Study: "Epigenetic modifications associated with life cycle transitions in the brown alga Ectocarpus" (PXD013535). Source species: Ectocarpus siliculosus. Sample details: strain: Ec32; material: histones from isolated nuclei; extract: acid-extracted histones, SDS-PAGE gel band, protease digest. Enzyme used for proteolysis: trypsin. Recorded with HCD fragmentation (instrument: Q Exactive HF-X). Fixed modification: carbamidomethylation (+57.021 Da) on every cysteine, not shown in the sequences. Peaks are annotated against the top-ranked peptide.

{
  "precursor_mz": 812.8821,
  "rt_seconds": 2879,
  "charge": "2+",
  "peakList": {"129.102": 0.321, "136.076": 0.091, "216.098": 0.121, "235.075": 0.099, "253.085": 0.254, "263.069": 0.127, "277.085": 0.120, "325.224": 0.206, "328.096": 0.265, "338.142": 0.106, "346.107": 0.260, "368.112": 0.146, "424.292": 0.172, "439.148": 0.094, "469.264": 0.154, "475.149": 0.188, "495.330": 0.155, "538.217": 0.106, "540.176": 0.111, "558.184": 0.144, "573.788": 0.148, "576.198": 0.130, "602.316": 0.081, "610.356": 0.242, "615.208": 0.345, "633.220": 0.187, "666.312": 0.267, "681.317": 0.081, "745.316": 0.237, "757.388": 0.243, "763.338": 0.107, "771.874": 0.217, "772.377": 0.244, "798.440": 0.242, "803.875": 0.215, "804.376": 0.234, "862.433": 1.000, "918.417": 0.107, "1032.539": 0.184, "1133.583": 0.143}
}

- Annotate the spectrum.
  {"216.10": "b2", "235.08": "y2-18", "253.09": "y2", "263.07": "int. DM[+15.9949]", "277.09": "int. M[+15.9949]E", "325.22": "int. PVK", "346.11": "b3-17", "368.11": "y3", "424.29": "int. PVKV", "439.15": "y4", "475.15": "b4-17", "495.33": "int. PVKVA", "538.22": "y5", "576.20": "b5-17", "602.32": "y6-64", "610.36": "int. PVKVAD", "633.22": "b6-17", "666.31": "y6", "745.32": "b7-18", "798.44": "y8-64", "803.88": "precursor-18^2", "804.38": "precursor-18^2+i", "862.43": "y8", "1032.54": "y10", "1133.58": "y11"}

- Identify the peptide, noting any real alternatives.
  QSM[+15.9949]ETGLPVKVADM[+15.9949]S (confidence 0.99)